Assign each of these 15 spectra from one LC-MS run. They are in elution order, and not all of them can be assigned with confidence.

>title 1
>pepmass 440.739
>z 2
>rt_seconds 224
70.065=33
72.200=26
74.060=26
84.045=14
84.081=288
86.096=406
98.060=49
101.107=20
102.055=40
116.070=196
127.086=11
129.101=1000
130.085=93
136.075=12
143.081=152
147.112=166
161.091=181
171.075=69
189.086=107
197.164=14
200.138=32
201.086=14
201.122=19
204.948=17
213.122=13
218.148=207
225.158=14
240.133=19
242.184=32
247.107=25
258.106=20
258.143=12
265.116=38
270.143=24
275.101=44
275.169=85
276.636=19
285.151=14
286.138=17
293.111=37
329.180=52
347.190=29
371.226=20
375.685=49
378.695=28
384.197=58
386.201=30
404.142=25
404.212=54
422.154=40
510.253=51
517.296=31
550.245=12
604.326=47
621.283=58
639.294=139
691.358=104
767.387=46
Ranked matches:
1. LKEYEAK 0.99
Molecular formula: C40H65N9O13
Share of listed intensity explained: 65%
Bonds covered: 6 of 6
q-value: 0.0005
Source protein: ATP synthase subunit b (atpF, A0A0K2GI75)
Location: 64-70
Annotation: 84.045: imm(E-18), 84.081: imm(K-17), 86.096: imm(L/I), 101.107: imm(K), 102.055: imm(E), 129.101: y1-18, 130.085: y1-17, 136.075: imm(Y), 147.112: y1, 200.138: y2-18, 201.122: y2-17, 218.148: y2, 225.158: b2-17, 242.184: b2, 329.180: y3-18, 347.190: y3, 371.226: b3, 375.685: y6-17(2+), 384.197: y6(2+), 404.142: int EYE-18, 422.154: int EYE, 510.253: y4, 550.245: int KEYE, 621.283: y5-18, 639.294: y5, 767.387: y6
Looks chimeric with: STSSIEGAK [z=2] - 189.086: b2, 275.169: y3, 404.212: y4, 517.296: y5, 604.326: y6, 691.358: y7

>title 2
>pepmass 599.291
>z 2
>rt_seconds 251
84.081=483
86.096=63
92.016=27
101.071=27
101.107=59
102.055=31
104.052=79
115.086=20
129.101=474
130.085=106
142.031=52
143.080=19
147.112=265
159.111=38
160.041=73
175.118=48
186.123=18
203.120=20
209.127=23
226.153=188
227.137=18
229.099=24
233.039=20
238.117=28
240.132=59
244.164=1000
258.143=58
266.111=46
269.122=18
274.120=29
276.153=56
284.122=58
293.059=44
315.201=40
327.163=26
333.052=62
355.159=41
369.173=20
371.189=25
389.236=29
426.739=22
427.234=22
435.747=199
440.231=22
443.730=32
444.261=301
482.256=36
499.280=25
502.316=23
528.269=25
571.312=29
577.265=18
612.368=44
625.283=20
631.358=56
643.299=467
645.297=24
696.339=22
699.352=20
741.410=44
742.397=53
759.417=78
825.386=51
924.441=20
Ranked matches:
1. AAMVEQQHQR 0.90
Molecular formula: C48H80N18O16S
Share of listed intensity explained: 6%
Bonds covered: 5 of 9
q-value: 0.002
Source protein: Plastocyanin-like domain-containing protein (NITMOv2_3660, A0A0K2GHG0)
Location: 69-78
Annotation: 101.071: imm(Q), 102.055: imm(E), 104.052: imm(M), 115.086: a2, 143.080: b2, 175.118: y1, 274.120: b3, 440.231: y3, 825.386: y6

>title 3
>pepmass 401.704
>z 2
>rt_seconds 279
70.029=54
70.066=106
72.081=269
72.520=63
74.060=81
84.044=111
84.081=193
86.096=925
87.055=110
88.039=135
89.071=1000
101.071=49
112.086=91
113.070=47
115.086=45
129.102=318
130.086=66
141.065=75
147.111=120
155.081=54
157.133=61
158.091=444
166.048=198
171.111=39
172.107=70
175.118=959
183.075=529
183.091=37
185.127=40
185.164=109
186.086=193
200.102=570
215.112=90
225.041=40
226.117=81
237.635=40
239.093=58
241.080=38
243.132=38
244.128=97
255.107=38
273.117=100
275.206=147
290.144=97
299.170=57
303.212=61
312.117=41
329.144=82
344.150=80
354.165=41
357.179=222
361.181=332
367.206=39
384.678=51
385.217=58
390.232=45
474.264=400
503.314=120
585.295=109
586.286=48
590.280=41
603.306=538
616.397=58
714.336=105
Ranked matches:
1. AQELADR 0.95
Molecular formula: C32H55N11O13
Share of listed intensity explained: 58%
Bonds covered: 5 of 6
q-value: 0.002
Source protein: PorV/PorQ family protein (NITMOv2_2288, A0A0K2GCV8)
Location: 97-103
Annotation: 84.044: imm(E-18), 86.096: imm(L/I), 88.039: imm(D), 101.071: imm(Q), 112.086: imm(R-17), 157.133: int LA-28, 158.091: y1-17, 172.107: a2, 175.118: y1, 183.075: b2-17, 185.127: int LA, 200.102: b2, 237.635: y4(2+), 243.132: int EL, 273.117: y2-17, 290.144: y2, 312.117: b3-17, 329.144: b3, 344.150: y3-17, 357.179: y6-18(2+), 361.181: y3, 474.264: y4, 585.295: y5-18, 603.306: y5, 714.336: y6-17
Looks chimeric with: NAILDKK [z=2] - 147.111: y1, 186.086: b2, 275.206: y2, 299.170: b3, 390.232: y3, 503.314: y4, 616.397: y5

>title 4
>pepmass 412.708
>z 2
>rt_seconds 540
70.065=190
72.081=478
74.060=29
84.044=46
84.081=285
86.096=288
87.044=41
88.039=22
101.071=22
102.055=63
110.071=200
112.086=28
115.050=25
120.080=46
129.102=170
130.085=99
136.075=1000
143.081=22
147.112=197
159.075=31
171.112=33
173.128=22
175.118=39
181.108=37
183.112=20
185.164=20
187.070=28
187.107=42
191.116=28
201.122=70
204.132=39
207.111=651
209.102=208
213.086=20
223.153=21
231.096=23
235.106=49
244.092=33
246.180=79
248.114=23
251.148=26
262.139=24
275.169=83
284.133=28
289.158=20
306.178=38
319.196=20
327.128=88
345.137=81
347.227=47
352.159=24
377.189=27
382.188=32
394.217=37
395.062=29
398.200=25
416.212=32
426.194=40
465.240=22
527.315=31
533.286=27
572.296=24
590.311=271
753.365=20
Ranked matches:
1. AYGGETVK 0.99
Molecular formula: C36H57N9O13
Share of listed intensity explained: 67%
Bonds covered: 6 of 7
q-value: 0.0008
Source protein: Large ribosomal subunit protein bL27 (rpmA, A0A0K2G8Y6)
Location: 25-32
Annotation: 72.081: imm(V), 74.060: imm(T), 84.044: imm(E-18), 84.081: imm(K-17), 102.055: imm(E), 115.050: int GG, 129.102: y1-18, 130.085: y1-17, 136.075: imm(Y), 147.112: y1, 159.075: int GE-28, 173.128: int TV-28, 183.112: int TV-18, 187.070: int GE, 201.122: int TV, 207.111: a2, 213.086: int ET-18, 231.096: int ET, 235.106: b2, 244.092: int GGE, 246.180: y2, 345.137: int GGET, 347.227: y3, 377.189: y7(2+), 533.286: y5, 572.296: y6-18, 590.311: y6, 753.365: y7

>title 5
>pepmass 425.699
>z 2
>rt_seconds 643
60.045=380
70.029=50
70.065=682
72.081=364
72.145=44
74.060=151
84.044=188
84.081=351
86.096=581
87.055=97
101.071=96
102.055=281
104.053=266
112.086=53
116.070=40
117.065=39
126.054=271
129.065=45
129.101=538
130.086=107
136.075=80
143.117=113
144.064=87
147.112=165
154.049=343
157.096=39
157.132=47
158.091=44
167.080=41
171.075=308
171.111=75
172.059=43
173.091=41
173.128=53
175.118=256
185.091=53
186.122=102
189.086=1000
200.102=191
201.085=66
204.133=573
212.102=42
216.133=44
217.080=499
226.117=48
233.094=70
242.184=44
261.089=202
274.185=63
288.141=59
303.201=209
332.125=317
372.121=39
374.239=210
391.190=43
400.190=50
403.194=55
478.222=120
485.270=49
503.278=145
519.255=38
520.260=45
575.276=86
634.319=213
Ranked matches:
1. SEMEAVGK 0.99
Molecular formula: C34H59N9O14S
Share of listed intensity explained: 54%
Bonds covered: 6 of 7
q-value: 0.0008
Source protein: DNA polymerase I (polA, A0A0K2GIU7)
Location: 848-855
Annotation: 60.045: a1, 72.081: imm(V), 84.044: imm(E-18), 84.081: imm(K-17), 102.055: imm(E), 104.053: imm(M), 129.101: y1-18, 130.086: y1-17, 147.112: y1, 186.122: y2-18, 189.086: a2, 204.133: y2, 217.080: b2, 303.201: y3, 332.125: int MEA, 374.239: y4, 485.270: y5-18, 503.278: y5, 634.319: y6

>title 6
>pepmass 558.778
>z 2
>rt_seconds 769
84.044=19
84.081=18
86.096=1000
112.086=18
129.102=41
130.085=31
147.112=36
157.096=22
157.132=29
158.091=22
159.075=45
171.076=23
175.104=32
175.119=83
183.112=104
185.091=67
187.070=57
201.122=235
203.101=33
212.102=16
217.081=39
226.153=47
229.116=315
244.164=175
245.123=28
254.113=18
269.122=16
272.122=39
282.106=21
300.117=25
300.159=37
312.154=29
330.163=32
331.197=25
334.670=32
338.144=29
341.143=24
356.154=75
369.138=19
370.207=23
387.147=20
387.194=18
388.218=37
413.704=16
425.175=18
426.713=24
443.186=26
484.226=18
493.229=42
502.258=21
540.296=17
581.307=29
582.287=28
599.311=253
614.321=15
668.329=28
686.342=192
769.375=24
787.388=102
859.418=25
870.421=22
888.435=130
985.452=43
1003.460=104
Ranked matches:
1. IDTTSPNGSPK 0.99
Molecular formula: C46H77N13O19
Share of listed intensity explained: 80%
Bonds covered: 10 of 10
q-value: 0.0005
Source protein: DNA-directed RNA polymerase subunit alpha (rpoA, A0A0K2G9L2)
Location: 320-330
Annotation: 84.081: imm(K-17), 86.096: imm(L/I), 129.102: y1-18, 130.085: y1-17, 147.112: y1, 157.096: int SP-28, 175.104: int TT-28, 185.091: int SP, 201.122: a2, 203.101: int TT, 212.102: int PN, 217.081: int DT, 226.153: y2-18, 229.116: b2, 244.164: y2, 269.122: int PNG, 300.159: y6(2+), 312.154: b3-18, 330.163: b3, 331.197: y3, 334.670: y7-18(2+), 356.154: int SPNG, 370.207: y4-18, 388.218: y4, 493.229: y10-18(2+), 502.258: y5, 582.287: y6-17, 599.311: y6, 668.329: y7-18, 686.342: y7, 769.375: y8-18, 787.388: y8, 870.421: y9-18, 888.435: y9, 985.452: y10-18, 1003.460: y10

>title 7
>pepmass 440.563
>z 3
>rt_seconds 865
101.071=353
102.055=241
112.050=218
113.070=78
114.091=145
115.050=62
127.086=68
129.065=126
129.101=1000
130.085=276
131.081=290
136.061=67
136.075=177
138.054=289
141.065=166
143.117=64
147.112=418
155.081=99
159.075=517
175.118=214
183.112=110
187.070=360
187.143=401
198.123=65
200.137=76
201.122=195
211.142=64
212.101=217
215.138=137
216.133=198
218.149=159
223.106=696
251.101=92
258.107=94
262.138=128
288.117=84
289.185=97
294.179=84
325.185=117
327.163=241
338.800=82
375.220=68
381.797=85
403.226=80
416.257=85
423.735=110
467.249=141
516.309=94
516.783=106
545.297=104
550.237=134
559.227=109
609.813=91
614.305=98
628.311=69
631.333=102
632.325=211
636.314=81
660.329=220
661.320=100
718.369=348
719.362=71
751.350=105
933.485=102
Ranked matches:
1. TGEVSKSDLNAAK 0.99
Molecular formula: C54H94N16O22
Share of listed intensity explained: 42%
Bonds covered: 12 of 12
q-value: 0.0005
Source protein: UDP-glucose/GDP-mannose dehydrogenase family protein (NITMOv2_3370, A0A0K2GGL3)
Location: 51-63
Annotation: 102.055: imm(E), 129.101: y1-18, 130.085: y1-17, 131.081: a2, 141.065: b2-18, 147.112: y1, 159.075: b2, 200.137: y2-18, 201.122: y2-17, 218.149: y2, 288.117: b3, 289.185: y3, 403.226: y4, 423.735: y8(2+), 467.249: y9(2+), 516.309: y5, 516.783: y10(2+), 609.813: y12(2+), 614.305: y6-17, 631.333: y6, 718.369: y7, 933.485: y9

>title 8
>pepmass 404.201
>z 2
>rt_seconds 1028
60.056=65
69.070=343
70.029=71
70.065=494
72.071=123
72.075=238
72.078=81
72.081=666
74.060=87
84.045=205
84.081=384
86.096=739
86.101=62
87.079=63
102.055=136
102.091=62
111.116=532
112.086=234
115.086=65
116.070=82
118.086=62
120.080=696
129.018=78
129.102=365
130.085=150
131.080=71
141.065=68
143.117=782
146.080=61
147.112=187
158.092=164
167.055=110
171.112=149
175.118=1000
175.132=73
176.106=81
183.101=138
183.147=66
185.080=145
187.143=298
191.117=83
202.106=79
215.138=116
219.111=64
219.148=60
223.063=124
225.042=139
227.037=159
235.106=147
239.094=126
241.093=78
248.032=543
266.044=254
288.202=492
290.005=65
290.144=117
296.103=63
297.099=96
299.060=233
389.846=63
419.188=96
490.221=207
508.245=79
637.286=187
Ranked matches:
1. AVFAEDR 0.98
Molecular formula: C35H54N10O12
Share of listed intensity explained: 35%
Bonds covered: 5 of 6
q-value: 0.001
Source protein: PIN domain-containing protein (NITMOv2_4423, A0A0K2GIK8)
Location: 26-32
Annotation: 72.081: imm(V), 84.045: imm(E-18), 102.055: imm(E), 112.086: imm(R-17), 120.080: imm(F), 143.117: a2, 158.092: y1-17, 171.112: b2, 175.118: y1, 290.144: y2, 419.188: y3, 490.221: y4, 637.286: y5

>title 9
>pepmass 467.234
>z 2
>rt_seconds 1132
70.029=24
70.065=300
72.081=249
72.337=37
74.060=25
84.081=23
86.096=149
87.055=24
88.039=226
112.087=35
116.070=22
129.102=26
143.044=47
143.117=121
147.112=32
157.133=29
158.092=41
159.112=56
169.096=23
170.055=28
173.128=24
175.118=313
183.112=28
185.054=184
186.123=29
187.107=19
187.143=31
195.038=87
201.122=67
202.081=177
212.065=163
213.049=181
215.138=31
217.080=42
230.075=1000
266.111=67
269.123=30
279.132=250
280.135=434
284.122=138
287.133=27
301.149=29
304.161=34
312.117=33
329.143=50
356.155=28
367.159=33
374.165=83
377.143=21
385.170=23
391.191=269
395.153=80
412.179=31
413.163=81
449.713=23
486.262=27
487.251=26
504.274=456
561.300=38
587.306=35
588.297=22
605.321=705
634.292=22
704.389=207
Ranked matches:
1. DNVTLSER 0.99
Molecular formula: C37H64N12O16
Share of listed intensity explained: 68%
Bonds covered: 6 of 7
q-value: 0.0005
Source protein: Putative general secretion pathway protein D (NITMOv2_4575, A0A0K2GJ26)
Location: 466-473
Annotation: 72.081: imm(V), 74.060: imm(T), 86.096: imm(L/I), 87.055: imm(N), 88.039: a1, 112.087: imm(R-17), 158.092: y1-17, 173.128: int VT-28, 175.118: y1, 183.112: int VT-18, 187.143: int TL-28, 201.122: int VT, 202.081: a2, 212.065: b2-18, 213.049: b2-17, 215.138: int TL, 217.080: int SE, 230.075: b2, 287.133: y2-17, 301.149: a3, 304.161: y2, 312.117: b3-17, 329.143: b3, 374.165: y3-17, 391.191: y3, 412.179: b4-18, 413.163: b4-17, 486.262: y4-18, 487.251: y4-17, 504.274: y4, 587.306: y5-18, 588.297: y5-17, 605.321: y5, 704.389: y6

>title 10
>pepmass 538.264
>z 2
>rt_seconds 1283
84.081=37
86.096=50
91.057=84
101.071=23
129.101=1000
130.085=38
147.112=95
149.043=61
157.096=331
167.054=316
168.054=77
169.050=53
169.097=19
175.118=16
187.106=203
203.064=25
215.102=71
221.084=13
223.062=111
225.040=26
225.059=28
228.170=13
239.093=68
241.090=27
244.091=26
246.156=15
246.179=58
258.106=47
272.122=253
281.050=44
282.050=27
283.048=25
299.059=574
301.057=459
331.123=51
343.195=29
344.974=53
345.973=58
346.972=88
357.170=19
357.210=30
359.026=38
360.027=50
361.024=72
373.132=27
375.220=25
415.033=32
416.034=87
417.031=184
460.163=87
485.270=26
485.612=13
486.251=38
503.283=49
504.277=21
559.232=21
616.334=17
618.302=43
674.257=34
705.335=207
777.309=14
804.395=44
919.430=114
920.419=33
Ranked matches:
1. GVDVSDQEVK 0.99
Molecular formula: C44H74N12O19
Share of listed intensity explained: 44%
Bonds covered: 8 of 9
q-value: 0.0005
Source protein: Putative Peptidylprolyl isomerase (NITMOv2_4629, A0A0K2GJ80)
Location: 109-118
Annotation: 84.081: imm(K-17), 101.071: imm(Q), 129.101: a2, 130.085: y1-17, 147.112: y1, 157.096: b2, 228.170: y2-18, 246.179: y2, 272.122: b3, 331.123: int SDQ, 357.210: y3-18, 373.132: int DQE, 375.220: y3, 460.163: int SDQE, 485.270: y4-18, 486.251: y4-17, 503.283: y4, 618.302: y5, 705.335: y6, 804.395: y7, 919.430: y8

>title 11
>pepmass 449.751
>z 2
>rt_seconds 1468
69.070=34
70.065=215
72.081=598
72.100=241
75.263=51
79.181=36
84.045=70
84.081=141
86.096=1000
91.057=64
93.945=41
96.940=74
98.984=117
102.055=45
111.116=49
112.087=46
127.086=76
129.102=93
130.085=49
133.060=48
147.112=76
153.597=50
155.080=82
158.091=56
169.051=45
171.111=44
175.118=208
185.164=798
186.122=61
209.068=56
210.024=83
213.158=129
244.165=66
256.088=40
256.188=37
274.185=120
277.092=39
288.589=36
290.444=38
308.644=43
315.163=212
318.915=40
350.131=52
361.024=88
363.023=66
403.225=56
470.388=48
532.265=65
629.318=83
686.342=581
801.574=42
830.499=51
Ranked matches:
1. VIGPEEVR 0.99
Molecular formula: C39H67N11O13
Share of listed intensity explained: 68%
Bonds covered: 6 of 7
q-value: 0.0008
Source protein: Putative helicase (NITMOv2_3787, A0A0K2GGT4)
Location: 235-242
Annotation: 70.065: imm(P), 72.081: imm(V), 84.045: imm(E-18), 86.096: imm(L/I), 102.055: imm(E), 112.087: imm(R-17), 127.086: int GP-28, 155.080: int GP, 158.091: y1-17, 171.111: int IG, 175.118: y1, 185.164: a2, 213.158: b2, 274.185: y2, 315.163: y5(2+), 403.225: y3, 532.265: y4, 629.318: y5, 686.342: y6

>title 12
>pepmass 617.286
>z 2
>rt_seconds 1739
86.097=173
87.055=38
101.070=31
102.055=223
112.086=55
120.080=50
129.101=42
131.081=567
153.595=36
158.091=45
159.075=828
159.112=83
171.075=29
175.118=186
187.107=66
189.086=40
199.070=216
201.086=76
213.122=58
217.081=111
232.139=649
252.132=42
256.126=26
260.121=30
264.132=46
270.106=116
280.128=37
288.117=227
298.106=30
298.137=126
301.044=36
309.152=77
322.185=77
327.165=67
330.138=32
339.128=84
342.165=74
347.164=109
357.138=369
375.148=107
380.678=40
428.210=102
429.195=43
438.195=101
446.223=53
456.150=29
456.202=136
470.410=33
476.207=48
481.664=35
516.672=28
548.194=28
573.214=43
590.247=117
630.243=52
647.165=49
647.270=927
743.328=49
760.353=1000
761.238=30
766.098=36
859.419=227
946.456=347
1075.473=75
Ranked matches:
1. SAESVLGNEDGR 0.99
Molecular formula: C48H80N16O22
Share of listed intensity explained: 81%
Bonds covered: 10 of 11
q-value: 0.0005
Source protein: Phosphoribosylformylglycinamidine synthase subunit PurQ (purQ, A0A0K2G9V6)
Location: 207-218
Annotation: 86.097: imm(L/I), 87.055: imm(N), 102.055: imm(E), 112.086: imm(R-17), 131.081: a2, 158.091: y1-17, 159.075: b2, 159.112: int SV-28, 175.118: y1, 187.107: int SV, 189.086: int ES-28, 199.070: int ES-18, 201.086: int AE, 217.081: int ES, 232.139: y2, 260.121: a3, 270.106: b3-18, 288.117: b3, 330.138: y3-17, 347.164: y3, 357.138: b4-18, 375.148: b4, 380.678: y7(2+), 456.202: b5-18, 476.207: y4, 590.247: y5, 630.243: y6-17, 647.270: y6, 743.328: y7-17, 760.353: y7, 859.419: y8, 946.456: y9

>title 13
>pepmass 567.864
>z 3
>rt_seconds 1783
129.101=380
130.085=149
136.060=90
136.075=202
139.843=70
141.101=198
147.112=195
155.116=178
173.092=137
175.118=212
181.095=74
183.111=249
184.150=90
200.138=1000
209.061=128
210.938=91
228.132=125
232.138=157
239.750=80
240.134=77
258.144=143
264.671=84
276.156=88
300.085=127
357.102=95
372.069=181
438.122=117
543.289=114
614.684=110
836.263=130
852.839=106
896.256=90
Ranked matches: none found

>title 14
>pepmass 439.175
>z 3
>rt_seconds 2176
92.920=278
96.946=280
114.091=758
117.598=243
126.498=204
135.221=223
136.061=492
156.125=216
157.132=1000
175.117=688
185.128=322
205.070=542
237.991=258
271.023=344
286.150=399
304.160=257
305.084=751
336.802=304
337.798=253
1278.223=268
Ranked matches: no peptide assigned

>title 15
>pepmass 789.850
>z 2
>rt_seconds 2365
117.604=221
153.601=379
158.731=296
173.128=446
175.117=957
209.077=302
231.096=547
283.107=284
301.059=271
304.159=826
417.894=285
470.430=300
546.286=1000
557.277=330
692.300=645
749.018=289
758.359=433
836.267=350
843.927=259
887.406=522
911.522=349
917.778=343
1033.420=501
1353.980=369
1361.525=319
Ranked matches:
1. SGERFDEPDLEER 0.90
Molecular formula: C65H99N19O27
Share of listed intensity explained: 45%
Bonds covered: 5 of 12
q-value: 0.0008
Source protein: Elongation factor P (efp, A0A0K2GC09)
Location: 56-68
Annotation: 175.117: y1, 304.159: y2, 546.286: y4, 692.300: b6, 758.359: y6, 887.406: y7, 1033.420: b9

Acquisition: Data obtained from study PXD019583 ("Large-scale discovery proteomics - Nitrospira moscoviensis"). Source species: Nitrospira moscoviensis. Recorded for this sample: run type: fraction series; strain: M-1; genome: NZ_CP011801.1; material: cells; medium: NOB mineral salts medium with nitrite; setting: membrane bioreactor, steady state; extract: soluble protein fraction, high pH reversed-phase fractionated; fraction: high pH fraction 1. The peptides come from proteins digested with trypsin. The experiment used Q Exactive as its mass spectrometer.